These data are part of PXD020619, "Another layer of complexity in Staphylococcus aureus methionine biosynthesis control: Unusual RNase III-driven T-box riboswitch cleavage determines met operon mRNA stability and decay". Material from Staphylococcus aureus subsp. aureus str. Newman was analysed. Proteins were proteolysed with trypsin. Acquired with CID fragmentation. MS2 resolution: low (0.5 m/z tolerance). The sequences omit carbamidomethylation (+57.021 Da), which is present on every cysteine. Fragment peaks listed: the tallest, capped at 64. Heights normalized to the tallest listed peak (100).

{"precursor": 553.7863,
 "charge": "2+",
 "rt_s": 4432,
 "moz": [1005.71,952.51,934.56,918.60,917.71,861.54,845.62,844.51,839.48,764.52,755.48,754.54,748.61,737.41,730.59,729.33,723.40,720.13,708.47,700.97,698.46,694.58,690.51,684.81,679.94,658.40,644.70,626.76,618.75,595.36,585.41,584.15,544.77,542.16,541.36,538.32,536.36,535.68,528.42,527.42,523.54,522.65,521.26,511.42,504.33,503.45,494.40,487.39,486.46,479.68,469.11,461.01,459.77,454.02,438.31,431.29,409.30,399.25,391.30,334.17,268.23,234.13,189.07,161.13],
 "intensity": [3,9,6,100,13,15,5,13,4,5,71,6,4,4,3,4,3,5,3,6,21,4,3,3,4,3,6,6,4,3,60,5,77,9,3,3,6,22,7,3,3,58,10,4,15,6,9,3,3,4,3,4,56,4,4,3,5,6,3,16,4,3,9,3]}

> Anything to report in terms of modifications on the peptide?
Yes, the peptide is modified: a heavy SILAC label on K10.

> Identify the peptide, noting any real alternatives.
  TSYGLGEMIK[Label:13C(6)15N(2)] - almost certain, 99%

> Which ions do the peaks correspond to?
268.23 → y2
399.25 → y3
528.42 → y4
585.41 → y5
698.46 → y6
755.48 → y7
918.60 → y8
459.77 → y8^2
1005.71 → y9
189.07 → b2
409.30 → b4
708.47 → b7
839.48 → b8
952.51 → b9
511.42 → y4-17
737.41 → y7-18
334.17 → b3-18
391.30 → b4-18
504.33 → b5-18
934.56 → b9-18
161.13 → a2
494.40 → y9-18^2 or a5
544.77 → prec-18^2

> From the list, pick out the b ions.
b2, b4, b7, b8 and b9.

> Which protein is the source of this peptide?
Uncharacterized protein (NWMN_0711, A0A0H3KF44), residues 103 to 112.

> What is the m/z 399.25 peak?
m/z 399.25 is assigned as y3, that is, the last 3 residues (MIK), charge 1+.